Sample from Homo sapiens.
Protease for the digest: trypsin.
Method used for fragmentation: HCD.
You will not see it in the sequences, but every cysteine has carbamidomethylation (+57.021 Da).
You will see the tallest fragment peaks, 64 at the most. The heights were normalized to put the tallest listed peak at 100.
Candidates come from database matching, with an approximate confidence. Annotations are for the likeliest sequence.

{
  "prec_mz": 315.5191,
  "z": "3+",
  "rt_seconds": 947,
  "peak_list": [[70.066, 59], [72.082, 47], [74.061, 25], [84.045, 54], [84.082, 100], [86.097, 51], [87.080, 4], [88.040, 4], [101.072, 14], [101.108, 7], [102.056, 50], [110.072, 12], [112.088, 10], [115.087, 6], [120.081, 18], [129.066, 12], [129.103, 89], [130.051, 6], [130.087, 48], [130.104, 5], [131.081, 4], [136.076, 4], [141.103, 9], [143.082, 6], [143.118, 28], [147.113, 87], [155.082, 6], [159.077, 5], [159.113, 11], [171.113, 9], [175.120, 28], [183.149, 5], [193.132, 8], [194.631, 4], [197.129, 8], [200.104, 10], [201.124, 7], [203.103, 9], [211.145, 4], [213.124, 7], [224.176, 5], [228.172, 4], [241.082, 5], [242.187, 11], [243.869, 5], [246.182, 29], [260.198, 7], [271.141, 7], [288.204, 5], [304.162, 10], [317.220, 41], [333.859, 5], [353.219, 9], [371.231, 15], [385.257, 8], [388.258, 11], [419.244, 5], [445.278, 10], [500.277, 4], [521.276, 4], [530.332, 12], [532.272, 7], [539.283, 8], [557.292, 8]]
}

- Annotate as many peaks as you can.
  m/z 84.082: imm K-NH3
m/z 129.103: y1-H2O
m/z 147.113: y1
m/z 84.045: imm E-H2O
m/z 86.097: imm L/I
m/z 102.056: imm E
m/z 130.087: y1-NH3
m/z 72.082: imm V
m/z 317.220: y3
m/z 246.182: y2
m/z 74.061: y1²⁺
m/z 371.231: b3
m/z 159.113: y3²⁺
m/z 242.187: b2
m/z 388.258: y4
m/z 200.104: GAA internal
m/z 445.278: y5
m/z 353.219: b3-H2O
m/z 539.283: b5-H2O
m/z 557.292: b5
m/z 101.108: a1
m/z 224.176: b2-H2O
m/z 130.104: y1-H2O isotope
m/z 194.631: y4²⁺
m/z 500.277: b4
m/z 228.172: y2-H2O

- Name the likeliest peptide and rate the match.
  KLEEGAAVK (0.99)

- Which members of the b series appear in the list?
  b2, b3, b4 and b5.

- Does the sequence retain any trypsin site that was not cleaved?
  n = 1; after K1.

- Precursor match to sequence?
  Error +1.7 ppm vs. calculated m/z 315.5186.

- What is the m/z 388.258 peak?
  The signal at m/z 388.258 corresponds to y4, namely the last 4 residues (AAVK), charge 1+.